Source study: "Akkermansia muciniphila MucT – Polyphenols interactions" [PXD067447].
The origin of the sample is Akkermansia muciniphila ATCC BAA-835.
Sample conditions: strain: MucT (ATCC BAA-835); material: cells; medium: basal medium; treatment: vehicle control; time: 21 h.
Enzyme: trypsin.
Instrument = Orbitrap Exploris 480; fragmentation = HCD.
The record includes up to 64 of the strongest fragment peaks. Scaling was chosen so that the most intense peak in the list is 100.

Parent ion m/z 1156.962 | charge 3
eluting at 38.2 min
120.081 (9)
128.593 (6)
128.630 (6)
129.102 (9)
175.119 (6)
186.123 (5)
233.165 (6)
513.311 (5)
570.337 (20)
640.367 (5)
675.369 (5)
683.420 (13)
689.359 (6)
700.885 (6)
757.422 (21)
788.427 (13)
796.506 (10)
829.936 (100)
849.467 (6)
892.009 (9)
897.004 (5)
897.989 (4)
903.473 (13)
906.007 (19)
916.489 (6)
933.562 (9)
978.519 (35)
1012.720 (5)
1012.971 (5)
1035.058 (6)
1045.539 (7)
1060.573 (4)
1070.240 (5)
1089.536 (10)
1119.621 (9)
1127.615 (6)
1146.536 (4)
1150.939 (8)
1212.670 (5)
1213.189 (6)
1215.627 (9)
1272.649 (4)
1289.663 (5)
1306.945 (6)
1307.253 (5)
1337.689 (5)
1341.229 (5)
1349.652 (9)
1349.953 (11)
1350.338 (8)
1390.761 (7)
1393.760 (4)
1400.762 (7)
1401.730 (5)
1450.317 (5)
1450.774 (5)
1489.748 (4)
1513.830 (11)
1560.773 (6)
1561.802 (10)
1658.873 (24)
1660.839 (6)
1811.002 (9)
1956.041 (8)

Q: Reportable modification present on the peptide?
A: No.

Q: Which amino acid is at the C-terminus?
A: Residue: arginine (R).

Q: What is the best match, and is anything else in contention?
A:
* IFGENKVQEGLGKIPSLPPDTEWHLIGPLQR	secure, 99%

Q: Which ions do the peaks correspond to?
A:
m/z 175.119: y1
m/z 513.311: y4
m/z 570.337: y5
m/z 683.420: y6
m/z 796.506: y7
m/z 933.562: y8
m/z 1119.621: y9
m/z 675.369: y11^2
m/z 1561.802: y13
m/z 1658.873: y14
m/z 829.936: y14^2
m/z 1956.041: y17
m/z 978.519: y17^2
m/z 1035.058: y18^2
m/z 1127.615: y20^2
m/z 1212.670: y22^2
m/z 1341.229: y24^2
m/z 1390.761: y25^2
m/z 1070.240: y29^3
m/z 689.359: b6
m/z 788.427: b7
m/z 916.489: b8
m/z 1045.539: b9
m/z 1215.627: b11
m/z 1272.649: b12
m/z 1400.762: b13
m/z 700.885: b13^2
m/z 1513.830: b14
m/z 757.422: b14^2
m/z 849.467: b16^2
m/z 1811.002: b17
m/z 906.007: b17^2
m/z 1060.573: b20^2
m/z 897.004: b17-H2O^2
m/z 233.165: a2
m/z 1150.939: precursor-H2O^3
m/z 186.123: int(GK)
m/z 120.081: Imm-F